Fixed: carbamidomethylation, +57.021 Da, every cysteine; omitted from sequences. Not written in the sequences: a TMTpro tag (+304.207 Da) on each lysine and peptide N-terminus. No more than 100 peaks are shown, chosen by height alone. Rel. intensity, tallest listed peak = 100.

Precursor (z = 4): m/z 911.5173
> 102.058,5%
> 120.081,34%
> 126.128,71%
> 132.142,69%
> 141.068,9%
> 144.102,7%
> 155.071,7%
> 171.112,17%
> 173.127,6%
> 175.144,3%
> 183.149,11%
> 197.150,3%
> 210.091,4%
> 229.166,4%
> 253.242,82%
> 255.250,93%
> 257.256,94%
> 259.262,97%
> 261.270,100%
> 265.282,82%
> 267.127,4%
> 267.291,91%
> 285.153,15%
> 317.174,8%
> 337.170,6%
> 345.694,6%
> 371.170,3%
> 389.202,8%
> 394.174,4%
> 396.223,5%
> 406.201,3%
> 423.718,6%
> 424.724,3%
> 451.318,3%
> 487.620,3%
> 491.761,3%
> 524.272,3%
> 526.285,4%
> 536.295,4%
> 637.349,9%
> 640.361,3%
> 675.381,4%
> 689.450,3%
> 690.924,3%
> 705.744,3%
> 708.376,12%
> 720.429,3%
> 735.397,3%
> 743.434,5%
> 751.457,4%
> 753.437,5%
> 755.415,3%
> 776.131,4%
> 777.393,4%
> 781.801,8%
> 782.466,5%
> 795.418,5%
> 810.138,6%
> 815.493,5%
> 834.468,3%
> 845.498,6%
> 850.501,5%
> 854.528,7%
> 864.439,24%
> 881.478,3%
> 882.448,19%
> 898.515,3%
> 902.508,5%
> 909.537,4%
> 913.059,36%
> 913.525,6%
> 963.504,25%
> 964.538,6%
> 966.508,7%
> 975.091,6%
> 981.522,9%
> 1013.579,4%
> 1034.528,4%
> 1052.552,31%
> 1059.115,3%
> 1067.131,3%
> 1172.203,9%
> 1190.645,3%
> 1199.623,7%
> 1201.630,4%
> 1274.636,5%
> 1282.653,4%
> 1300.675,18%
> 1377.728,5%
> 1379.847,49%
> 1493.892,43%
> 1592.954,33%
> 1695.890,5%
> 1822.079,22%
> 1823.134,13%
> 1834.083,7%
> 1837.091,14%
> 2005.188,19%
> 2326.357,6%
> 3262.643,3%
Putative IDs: {"SSGTASSVAFTPLQGLEIVNPQAAEKK": "almost certain"}
Mods: only the fixed ones; Precursor error: -1.3 ppm; Intensity explained: 34%; Cleavages seen: 16 of 26; Measured neutral mass: 3642.040 Da
Labelled peaks: y1 = 451.318; y7 = 1379.847; y8 = 1493.892; y9 = 1592.954; y13 = 2005.188; y14^2+ = 1067.131; y16^2+ = 1172.203; y16^3+ = 781.801; y17^3+ = 815.493; b3 = 536.295; b4 = 637.349; b5 = 708.376; b6 = 795.418; b7 = 882.448; b8 = 981.522; b9 = 1052.552; b10 = 1199.623; b11 = 1300.675; b15 = 1695.890; y11-NH3^2+ = 909.537; y16-NH3 = 2326.357; b7-H2O = 864.439; b8-H2O = 963.504; b9-H2O = 1034.528; b11-H2O = 1282.653; internal-PLQG = 396.223; imm. F = 120.081; reporter = 126.128; reporter = 132.142

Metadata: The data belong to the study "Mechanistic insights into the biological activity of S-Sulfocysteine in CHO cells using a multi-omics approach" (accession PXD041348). The sample was prepared from Cricetulus griseus. Conditions of this sample: run type: fraction series; strain: CHO-K1 GS; material: cells; extract: tryptic peptides, high pH reversed-phase fraction; fraction: fraction 4. Peptides were generated by digestion with trypsin. Acquired on timsTOF Pro.